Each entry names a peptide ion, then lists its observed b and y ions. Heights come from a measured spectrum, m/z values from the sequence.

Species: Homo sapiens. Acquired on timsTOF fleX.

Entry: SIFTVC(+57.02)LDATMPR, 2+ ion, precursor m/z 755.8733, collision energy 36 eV
690.324	35	y6
803.408	39	y7
963.439	999	y8
1007.487	77	b9
1062.507	116	y9
1108.534	186	b10
1163.555	263	y10
1423.707	88	y12

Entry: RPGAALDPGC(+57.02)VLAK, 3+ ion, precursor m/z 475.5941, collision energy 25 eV
430.221	683	y8++
604.316	289	b12++
681.368	789	b7
859.434	999	y8
972.518	973	y9

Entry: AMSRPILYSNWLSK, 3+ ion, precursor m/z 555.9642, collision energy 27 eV
567.292	874	b10++
769.439	937	b7
897.446	749	y7
932.502	468	b8
1010.531	999	y8

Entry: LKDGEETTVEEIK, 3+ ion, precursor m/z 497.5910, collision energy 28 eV
518.282	806	y4
874.415	518	b8
948.488	999	y8
973.484	373	b9
1077.531	337	y9
1102.526	120	b10

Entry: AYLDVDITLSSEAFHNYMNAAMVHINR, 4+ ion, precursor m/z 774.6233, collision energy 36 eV
660.321	389	y11++
769.414	256	y6
840.451	97	y7
859.406	239	y14++
894.925	265	y15++
959.446	336	y16++
1002.962	645	y17++
1004.530	248	b9
1025.531	371	y9
1046.478	999	y18++
1103.020	433	y19++
1153.544	389	y20++
1156.571	256	y10

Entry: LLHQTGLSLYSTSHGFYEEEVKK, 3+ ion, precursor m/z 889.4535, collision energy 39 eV
633.312	731	y10++
761.404	328	y6
850.478	552	b8
852.399	865	y14++
952.457	164	y16++
963.562	865	b9
1008.999	775	y17++
1018.000	626	b18++
1037.510	775	y18++
1088.034	745	y19++
1128.557	194	y9
1152.063	999	y20++

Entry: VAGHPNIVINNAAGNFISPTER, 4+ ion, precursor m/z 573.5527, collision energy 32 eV
695.839	493	y13++
788.441	469	b8
849.446	518	y7
901.525	160	b9
963.489	160	y8
994.521	555	b20++
1015.568	136	b10
1020.511	999	y9
1032.535	136	y19++
1091.548	308	y10
1129.611	284	b11

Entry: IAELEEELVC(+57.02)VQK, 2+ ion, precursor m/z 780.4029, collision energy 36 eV
746.423	734	y6
927.467	190	b8
1004.508	999	y8
1026.535	405	b9
1133.551	645	y9
1186.566	658	b10

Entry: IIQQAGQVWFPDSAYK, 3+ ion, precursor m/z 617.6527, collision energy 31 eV
649.314	263	y11++
680.325	381	y6
827.393	434	y7
838.478	539	b8
1013.473	999	y8
1024.557	302	b9
1112.541	920	y9

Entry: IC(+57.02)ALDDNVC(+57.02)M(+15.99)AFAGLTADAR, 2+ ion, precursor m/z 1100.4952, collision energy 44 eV
646.352	620	y6
774.410	999	y8
901.408	651	b8
921.479	227	y9
992.516	833	y10

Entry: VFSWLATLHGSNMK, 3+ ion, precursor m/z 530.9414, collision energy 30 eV
536.250	282	y5
673.309	374	y6
746.374	999	y13++
887.440	374	y8
958.477	359	y9
1055.567	305	b9
1071.562	305	y10